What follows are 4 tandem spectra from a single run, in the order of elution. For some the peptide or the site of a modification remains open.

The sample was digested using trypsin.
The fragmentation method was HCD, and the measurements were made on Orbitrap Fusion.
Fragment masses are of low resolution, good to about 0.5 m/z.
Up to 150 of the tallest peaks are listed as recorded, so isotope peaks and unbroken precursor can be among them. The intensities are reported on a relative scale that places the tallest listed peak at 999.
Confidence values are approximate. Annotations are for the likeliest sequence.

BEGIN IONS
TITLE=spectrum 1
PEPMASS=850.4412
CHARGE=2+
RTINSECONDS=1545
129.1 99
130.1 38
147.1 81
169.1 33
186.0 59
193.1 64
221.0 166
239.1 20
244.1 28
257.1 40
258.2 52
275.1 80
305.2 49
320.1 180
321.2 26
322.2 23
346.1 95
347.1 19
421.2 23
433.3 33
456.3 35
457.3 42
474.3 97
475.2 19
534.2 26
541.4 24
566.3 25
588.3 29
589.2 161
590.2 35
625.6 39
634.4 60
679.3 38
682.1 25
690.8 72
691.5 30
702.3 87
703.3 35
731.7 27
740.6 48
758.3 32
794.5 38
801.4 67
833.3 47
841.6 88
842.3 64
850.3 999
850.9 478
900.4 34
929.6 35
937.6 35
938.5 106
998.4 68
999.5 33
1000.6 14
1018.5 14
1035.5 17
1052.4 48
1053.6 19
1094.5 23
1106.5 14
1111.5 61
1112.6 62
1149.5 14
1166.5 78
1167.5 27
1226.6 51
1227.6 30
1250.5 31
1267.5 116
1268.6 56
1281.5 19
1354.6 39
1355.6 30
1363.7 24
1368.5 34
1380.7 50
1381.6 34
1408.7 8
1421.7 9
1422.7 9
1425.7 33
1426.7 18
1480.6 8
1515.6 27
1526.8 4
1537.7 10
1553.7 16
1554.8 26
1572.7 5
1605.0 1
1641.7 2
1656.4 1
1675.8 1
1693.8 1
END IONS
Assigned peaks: y1 +K at 147.1 | y2 +Q at 275.1 | y3 +A at 346.1 | y4 +Q at 474.3 | y5 +N(deam) at 589.2 | y6 +I at 702.3 | y7 +V at 801.4 | y8 +H at 938.5 | y9 +N at 1052.4 | y10 +N at 1166.5 | y11 +T at 1267.5 | y11++ at 634.4 | y12 +L at 1380.7 | y12++ at 690.8 | y13++ +V at 740.6 | b2 +GY at 221.0 | b3 +V at 320.1 | b4 +L at 433.3 | b5 +T at 534.2 | b9 at 998.4 | b10 +I at 1111.5 | b11 +N(deam) at 1226.6 | b12 +Q at 1354.6 | b13 +A at 1425.7 | b14 +Q at 1553.7 | y1-H2O at 129.1 | y2-H2O at 257.1 | y9-NH3 at 1035.5 | y10-NH3 at 1149.5 | y11-NH3 at 1250.5 | b10-NH3 at 1094.5 | b13-NH3 at 1408.7 | a2 at 193.1 | p-H2O++ at 841.6 | y4 iso1 at 475.2 | y5 iso1 at 590.2 | y6 iso1 at 703.3 | b9 iso1 at 999.5 | y9 iso1 at 1053.6 | y10 iso1 at 1167.5 | b11 iso1 at 1227.6 | y11 iso1 at 1268.6 | b12 iso1 at 1355.6 | y12 iso1 at 1381.6 | b13 iso1 at 1426.7
Hits:
- GYVLTNNHVIN(deam)QAQK - 0.95
Monoisotopic mass: 1698.8689 Da; Precursor mass error: -0.6 ppm; Measured neutral mass: 1698.868 Da; Residues the ladder does not order: G1-Y2

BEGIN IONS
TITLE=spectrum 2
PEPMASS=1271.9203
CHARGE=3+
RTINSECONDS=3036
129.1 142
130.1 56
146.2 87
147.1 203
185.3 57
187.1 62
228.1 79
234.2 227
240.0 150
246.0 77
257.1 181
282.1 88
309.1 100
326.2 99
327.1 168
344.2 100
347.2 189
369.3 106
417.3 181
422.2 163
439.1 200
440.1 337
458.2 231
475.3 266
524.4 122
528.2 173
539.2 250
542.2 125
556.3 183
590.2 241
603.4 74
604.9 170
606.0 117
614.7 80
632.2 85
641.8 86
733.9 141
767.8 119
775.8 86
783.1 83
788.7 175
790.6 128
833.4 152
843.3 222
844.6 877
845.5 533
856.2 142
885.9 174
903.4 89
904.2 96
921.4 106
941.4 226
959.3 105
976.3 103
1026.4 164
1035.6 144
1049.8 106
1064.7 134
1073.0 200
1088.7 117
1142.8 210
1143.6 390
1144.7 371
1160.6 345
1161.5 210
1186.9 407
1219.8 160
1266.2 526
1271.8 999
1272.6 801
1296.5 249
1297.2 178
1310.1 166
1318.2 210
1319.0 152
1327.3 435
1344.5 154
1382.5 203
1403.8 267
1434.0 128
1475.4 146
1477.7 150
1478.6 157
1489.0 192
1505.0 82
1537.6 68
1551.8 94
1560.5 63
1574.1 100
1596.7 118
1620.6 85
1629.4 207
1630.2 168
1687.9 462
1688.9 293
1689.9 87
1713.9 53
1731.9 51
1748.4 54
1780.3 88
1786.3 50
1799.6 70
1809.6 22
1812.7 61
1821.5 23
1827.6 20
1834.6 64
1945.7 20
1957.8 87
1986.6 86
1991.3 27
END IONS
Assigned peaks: y1 +K at 147.1 | y2 +S at 234.2 | y3 +L at 347.2 | y4 +Q at 475.3 | y5 +D at 590.2 | y7 +GW at 833.4 | y7++ at 417.3 | y12 at 1296.5 | y17 at 1812.7 | y26++ at 1327.3 | b2 +QQ at 257.1 | b3 +S at 344.2 | b5 +LV at 556.3 | b11 at 1160.6 | y4-NH3 at 458.2 | y8-NH3 at 903.4 | b3-H2O at 326.2 | b3-NH3 at 327.1 | b4-NH3 at 440.1 | b8-H2O at 843.3 | b11-NH3 at 1143.6 | y1-H2O or b2++ at 129.1 | b9-NH3 or y18-H2O++ at 941.4 | y20-H2O++ or y9 at 1035.6 | y23++ or y35+++ at 1186.9 | p-H2O+++ at 1266.2 | b11 iso1 at 1161.5
Hits:
- QQSLVPAHPMAPPSPSTTSSNNNSSSSSN(deam)SGWDQLSK - 0.30
- QQSLVPAHPMAPPSPSTTSSNNNSSSSSNSGWDQLSK isolated at M+1 - 0.15
- something unlisted - 0.55
A deamidated peptide is hard to tell from a heavier isotope of the unmodified one.
Measured neutral mass: 3812.739 Da

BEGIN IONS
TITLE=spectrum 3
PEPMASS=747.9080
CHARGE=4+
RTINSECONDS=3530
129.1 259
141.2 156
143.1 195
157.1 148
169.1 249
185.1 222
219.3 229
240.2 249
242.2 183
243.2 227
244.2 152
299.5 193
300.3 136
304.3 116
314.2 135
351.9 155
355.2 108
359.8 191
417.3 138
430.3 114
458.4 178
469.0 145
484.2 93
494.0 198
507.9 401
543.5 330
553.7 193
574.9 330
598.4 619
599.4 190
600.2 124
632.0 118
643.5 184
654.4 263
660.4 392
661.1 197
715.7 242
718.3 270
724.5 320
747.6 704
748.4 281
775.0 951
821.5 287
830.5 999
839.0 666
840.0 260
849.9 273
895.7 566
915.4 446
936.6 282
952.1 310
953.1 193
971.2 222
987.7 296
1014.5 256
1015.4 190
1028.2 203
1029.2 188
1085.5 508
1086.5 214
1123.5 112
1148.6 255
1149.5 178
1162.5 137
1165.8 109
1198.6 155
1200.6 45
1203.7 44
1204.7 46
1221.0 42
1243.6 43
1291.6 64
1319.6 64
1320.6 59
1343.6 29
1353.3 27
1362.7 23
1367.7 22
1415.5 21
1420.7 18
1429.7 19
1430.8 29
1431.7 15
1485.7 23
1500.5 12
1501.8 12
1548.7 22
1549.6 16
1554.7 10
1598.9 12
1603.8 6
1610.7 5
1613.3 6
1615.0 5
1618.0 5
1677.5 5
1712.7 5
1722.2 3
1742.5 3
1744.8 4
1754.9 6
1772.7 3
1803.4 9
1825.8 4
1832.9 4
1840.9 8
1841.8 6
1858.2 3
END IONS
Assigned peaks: y6 at 643.5 | y9 +GHV at 936.6 | y9++ at 469.0 | y11 +PD at 1148.6 | y11++ at 574.9 | y12++ +N at 632.0 | y13 +G at 1319.6 | y13++ at 660.4 | y15 +TQ at 1548.7 | y15++ at 775.0 | y16++ +Q at 839.0 | y17++ +L at 895.7 | y18++ +L at 952.1 | y19++ +A at 987.7 | b3 +FVG at 304.3 | b9 at 915.4 | b9++ at 458.4 | b10 +V at 1014.5 | b10++ at 507.9 | b11 +A at 1085.5 | b11++ at 543.5 | b12 +L at 1198.6 | b22++ at 1123.5 | y1-H2O at 129.1 | y3-H2O at 243.2 | y14-NH3 at 1430.8 | y20-H2O++ at 1028.2 | y4 or b4 at 417.3 | y14++ or y7-H2O at 724.5 | b10 iso1 at 1015.4 | b11 iso1 at 1086.5 | y11 iso1 at 1149.5 | y13 iso1 at 1320.6 | y14-NH3 iso1 at 1431.7 | y15 iso1 at 1549.6
Hits:
- FVGINQAGQVALLQTQGNPDGHVILRGGK isolated at M+1 - 0.75
- FVGINQAGQ(deam)VALLQTQGNPDGHVILRGGK - 0.10
- something unlisted - 0.15
Measured neutral mass: 2987.603 Da (M+1 peak)

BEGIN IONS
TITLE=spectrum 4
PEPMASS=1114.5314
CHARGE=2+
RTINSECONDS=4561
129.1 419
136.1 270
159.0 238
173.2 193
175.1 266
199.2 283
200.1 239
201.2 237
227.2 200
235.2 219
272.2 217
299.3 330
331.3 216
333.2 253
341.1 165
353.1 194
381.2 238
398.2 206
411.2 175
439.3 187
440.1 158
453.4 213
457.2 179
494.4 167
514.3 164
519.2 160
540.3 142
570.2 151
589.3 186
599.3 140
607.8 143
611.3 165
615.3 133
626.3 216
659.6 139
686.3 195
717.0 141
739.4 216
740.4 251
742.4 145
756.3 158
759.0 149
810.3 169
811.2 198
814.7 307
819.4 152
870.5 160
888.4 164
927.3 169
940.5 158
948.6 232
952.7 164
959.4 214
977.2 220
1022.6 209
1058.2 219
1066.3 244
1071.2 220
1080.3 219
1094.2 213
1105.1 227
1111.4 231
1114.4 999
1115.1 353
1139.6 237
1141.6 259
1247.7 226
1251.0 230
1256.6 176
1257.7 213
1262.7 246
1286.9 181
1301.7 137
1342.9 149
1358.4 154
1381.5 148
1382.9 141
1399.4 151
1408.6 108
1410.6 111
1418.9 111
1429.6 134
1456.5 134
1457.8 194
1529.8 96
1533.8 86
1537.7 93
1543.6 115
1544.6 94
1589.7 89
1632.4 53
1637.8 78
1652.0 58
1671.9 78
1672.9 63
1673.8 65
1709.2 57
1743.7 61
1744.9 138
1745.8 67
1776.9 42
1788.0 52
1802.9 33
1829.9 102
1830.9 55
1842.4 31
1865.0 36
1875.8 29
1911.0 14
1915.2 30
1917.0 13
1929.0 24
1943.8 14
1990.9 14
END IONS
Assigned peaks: y1 +R at 175.1 | y3 +GT at 333.2 | y5 +SV at 519.2 | y7 +GY at 739.4 | y11 at 1141.6 | y12 +D at 1256.6 | y15 +SSL at 1543.6 | y17 +AQ(deam) at 1743.7 | b3 +QAV at 299.3 | b4 +V at 398.2 | b14 at 1418.9 | b4-NH3 at 381.2 | b16-NH3 at 1529.8 | imm Y at 136.1 | y15 iso1 at 1544.6
Hits:
- QAVVSAQ(deam)SSLDAMEAGYSVGTR - 0.80
- Q(deam)AVVSAQSSLDAMEAGYSVGTR - 0.05
The peaks do not settle the modification site.
Measured neutral mass: 2227.048 Da